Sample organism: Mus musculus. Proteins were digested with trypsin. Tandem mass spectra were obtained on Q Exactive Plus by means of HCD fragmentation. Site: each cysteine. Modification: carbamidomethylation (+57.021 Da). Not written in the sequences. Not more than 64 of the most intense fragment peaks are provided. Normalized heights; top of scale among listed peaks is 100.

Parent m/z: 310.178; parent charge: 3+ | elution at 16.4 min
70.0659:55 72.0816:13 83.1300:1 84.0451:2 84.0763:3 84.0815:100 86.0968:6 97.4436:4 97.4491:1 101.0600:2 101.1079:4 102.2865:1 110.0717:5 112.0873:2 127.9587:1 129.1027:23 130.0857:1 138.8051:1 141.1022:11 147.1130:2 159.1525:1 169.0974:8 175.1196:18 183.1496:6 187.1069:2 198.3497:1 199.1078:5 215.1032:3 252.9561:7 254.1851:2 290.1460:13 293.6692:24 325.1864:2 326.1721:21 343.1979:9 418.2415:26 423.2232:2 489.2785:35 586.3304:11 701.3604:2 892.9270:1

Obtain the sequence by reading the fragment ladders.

Precursor (3+) at m/z 310.178: neutral mass 927.512 Da.

y ladder as read from the C-terminus, with water plus a proton (19.018) as the base:
y1 175.1196: +156.1018 = R
y2 290.1460: +115.0264 = D
y3 418.2415: +128.0955 = K
y4 489.2785: +71.0370 = A
y5 586.3304: +97.0519 = P
y6 701.3604: +115.0300 = D
The gap from the last y ion to the whole peptide (MH+) is 227.16, which corresponds to a gap, perhaps K + V

That gives [227.16 Da]DPAKDR; these steps do not settle the rest.

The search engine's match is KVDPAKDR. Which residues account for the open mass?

The gap of 227.16 is KV, calculated 227.163.
Whole peptide: calculated 927.514 Da, measured 927.512.

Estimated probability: 0.99
Peak labels: 70.07 -> immonium P, 72.08 -> immonium V, 84.08 -> immonium K-17, 101.11 -> a1, 112.09 -> immonium R-17, 141.10 -> int(PA-28), 169.10 -> int(PA), 175.12 -> y1, 187.11 -> int(VD-28), 215.10 -> int(VD), 290.15 -> y2, 293.67 -> y5(2+), 325.19 -> b3-18, 326.17 -> b3-17, 343.20 -> b3, 418.24 -> y3, 423.22 -> b4-17, 489.28 -> y4, 586.33 -> y5, 701.36 -> y6